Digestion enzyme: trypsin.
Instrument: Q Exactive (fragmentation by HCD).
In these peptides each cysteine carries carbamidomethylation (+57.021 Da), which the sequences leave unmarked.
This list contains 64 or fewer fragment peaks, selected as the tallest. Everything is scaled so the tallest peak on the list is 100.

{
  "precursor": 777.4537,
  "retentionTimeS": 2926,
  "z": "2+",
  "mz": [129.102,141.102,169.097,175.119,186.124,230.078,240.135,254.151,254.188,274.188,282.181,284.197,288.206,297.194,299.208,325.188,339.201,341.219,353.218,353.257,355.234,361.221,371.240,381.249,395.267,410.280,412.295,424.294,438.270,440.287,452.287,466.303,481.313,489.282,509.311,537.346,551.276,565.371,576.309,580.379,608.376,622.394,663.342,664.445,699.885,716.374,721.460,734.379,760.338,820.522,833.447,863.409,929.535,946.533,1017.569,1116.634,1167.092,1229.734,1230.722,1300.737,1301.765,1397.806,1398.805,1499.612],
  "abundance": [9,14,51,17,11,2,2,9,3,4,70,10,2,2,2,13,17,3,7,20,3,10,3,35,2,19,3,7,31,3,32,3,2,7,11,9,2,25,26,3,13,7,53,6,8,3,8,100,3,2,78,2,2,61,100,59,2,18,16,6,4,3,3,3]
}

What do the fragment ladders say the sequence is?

The precursor appears at m/z 777.4537 with charge 2+; its neutral mass is 1552.893 Da.

y ions in order from the C-terminus, measured from water plus a proton (19.018):
y1 175.119: +156.101 = R
y2 274.188: +99.069 = V
y3 361.221: +87.033 = S
y4 489.282: +128.061 = Q
y5 576.309: +87.027 = S
y6 663.342: +87.033 = S
y7 734.379: +71.037 = A
y8 833.447: +99.068 = V
y9 946.533: +113.086 = L/I
y10 1017.569: +71.036 = A
y11 1116.634: +99.065 = V
y12 1229.734: +113.100 = L/I
y14 1397.806: +168.072 = a mass that would fit A + P
Subtracting the last y ion from MH+: 156.09 = a mass that would fit R, or G + V

b series, N-terminal residue first, counted from a proton (1.007):
b(n) 254.151: +253.144 = a mass that would fit P + R
b(n) 325.188: +71.037 = A
b(n) 438.270: +113.082 = L/I
b(n) 537.346: +99.076 = V
b(n) 608.376: +71.030 = A
b(n) 721.460: +113.084 = L/I
b(n) 820.522: +99.062 = V

From b 254.151, y 1397.806 and the neutral mass: 97.05 = P

Partial sequence: [gap 156.09]PALVALVASSQSVR. I and L are not distinguished.

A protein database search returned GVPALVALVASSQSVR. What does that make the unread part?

156.09 = GV (calculated 156.090)
Peptide mass: 1552.894 Da (calculated).

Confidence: confident, 99%
Explained peaks:
ion	m/z
a2	129.102
internal PA-CO	141.102
internal PA	169.097
y1	175.119
b3	254.151
y2	274.188
internal PAL	282.181
internal ALV	284.197
a4	297.194
b4	325.188
internal ALVA	355.234
y3	361.221
internal VPAL	381.249
b5	438.270
internal PALVA	452.287
y4	489.282
b6	537.346
internal PALVAL	565.371
y5	576.309
a7	580.379
b7	608.376
y6	663.342
y7-H2O	716.374
b8	721.460
y7	734.379
b9	820.522
y8	833.447
y9	946.533
y10	1017.569
y11	1116.634
y12	1229.734
y14	1397.806
y14 iso1	1398.805